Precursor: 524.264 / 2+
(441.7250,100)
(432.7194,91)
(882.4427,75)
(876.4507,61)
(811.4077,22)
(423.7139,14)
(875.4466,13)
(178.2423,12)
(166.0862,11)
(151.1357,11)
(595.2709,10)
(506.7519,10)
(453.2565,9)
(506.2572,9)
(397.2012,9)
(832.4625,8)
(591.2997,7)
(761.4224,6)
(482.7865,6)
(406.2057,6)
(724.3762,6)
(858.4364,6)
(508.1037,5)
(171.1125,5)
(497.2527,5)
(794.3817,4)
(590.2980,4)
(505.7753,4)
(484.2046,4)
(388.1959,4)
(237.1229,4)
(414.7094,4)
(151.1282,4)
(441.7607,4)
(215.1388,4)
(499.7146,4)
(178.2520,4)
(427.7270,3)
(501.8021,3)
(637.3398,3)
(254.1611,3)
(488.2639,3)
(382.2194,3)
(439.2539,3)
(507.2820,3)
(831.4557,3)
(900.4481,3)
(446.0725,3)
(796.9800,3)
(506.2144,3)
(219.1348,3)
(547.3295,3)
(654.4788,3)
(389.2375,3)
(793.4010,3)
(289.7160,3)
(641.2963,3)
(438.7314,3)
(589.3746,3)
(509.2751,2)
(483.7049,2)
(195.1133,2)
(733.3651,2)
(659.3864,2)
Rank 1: RPQAPSSSAF (0.99)
Matched intensity: 55%
Bonds covered: 7 of 9
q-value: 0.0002
Protein: Zinc finger protein 219 (ZNF219, Q9P2Y4)
Position in protein: 154-163
Residues whose order the peaks leave open: R1-P2, P5-S6
Ion assignments:
(441.7250,100) <b9^2+>
(432.7194,91) <b9-H2O^2+>
(882.4427,75) <b9>
(876.4507,61) <unassigned>
(811.4077,22) <b8>
(423.7139,14) <unassigned>
(875.4466,13) <unassigned>
(178.2423,12) <unassigned>
(166.0862,11) <y1>
(151.1357,11) <unassigned>
(595.2709,10) <y6>
(506.7519,10) <unassigned>
(453.2565,9) <b4>
(506.2572,9) <unassigned>
(397.2012,9) <b8-H2O^2+>
(832.4625,8) <unassigned>
(591.2997,7) <unassigned>
(761.4224,6) <unassigned>
(482.7865,6) <unassigned>
(406.2057,6) <b8^2+>
(724.3762,6) <b7>
(858.4364,6) <unassigned>
(508.1037,5) <unassigned>
(171.1125,5) <unassigned>
(497.2527,5) <unassigned>
(794.3817,4) <unassigned>
(590.2980,4) <unassigned>
(505.7753,4) <unassigned>
(484.2046,4) <unassigned>
(388.1959,4) <unassigned>
(237.1229,4) <y2>
(414.7094,4) <unassigned>
(151.1282,4) <unassigned>
(441.7607,4) <unassigned>
(215.1388,4) <unassigned>
(499.7146,4) <unassigned>
(178.2520,4) <unassigned>
(427.7270,3) <unassigned>
(501.8021,3) <unassigned>
(637.3398,3) <b6>
(254.1611,3) <b2>
(488.2639,3) <unassigned>
(382.2194,3) <b3>
(439.2539,3) <unassigned>
(507.2820,3) <unassigned>
(831.4557,3) <unassigned>
(900.4481,3) <unassigned>
(446.0725,3) <unassigned>
(796.9800,3) <unassigned>
(506.2144,3) <unassigned>
(219.1348,3) <unassigned>
(547.3295,3) <unassigned>
(654.4788,3) <unassigned>
(389.2375,3) <unassigned>
(793.4010,3) <b8-H2O>
(289.7160,3) <unassigned>
(641.2963,3) <unassigned>
(438.7314,3) <unassigned>
(589.3746,3) <unassigned>
(509.2751,2) <unassigned>
(483.7049,2) <unassigned>
(195.1133,2) <unassigned>
(733.3651,2) <unassigned>
(659.3864,2) <unassigned>

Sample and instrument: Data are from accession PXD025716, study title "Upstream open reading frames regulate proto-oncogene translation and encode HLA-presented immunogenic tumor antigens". Species sampled: Homo sapiens. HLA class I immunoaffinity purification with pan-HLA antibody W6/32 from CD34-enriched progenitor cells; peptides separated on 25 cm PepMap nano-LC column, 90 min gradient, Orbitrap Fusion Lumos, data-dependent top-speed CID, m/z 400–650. Sample details: material: CD34-enriched hematopoietic progenitor cells from mobilized blood; clinical group: benign (no hematological malignancy); extract: HLA class I peptides (W6/32 immunoaffinity); method: nano-LC-MS/MS, Orbitrap Fusion Lumos, CID, positive. Was there a digestion step? No, the peptides were measured without protease treatment. The experiment used CID for fragmentation.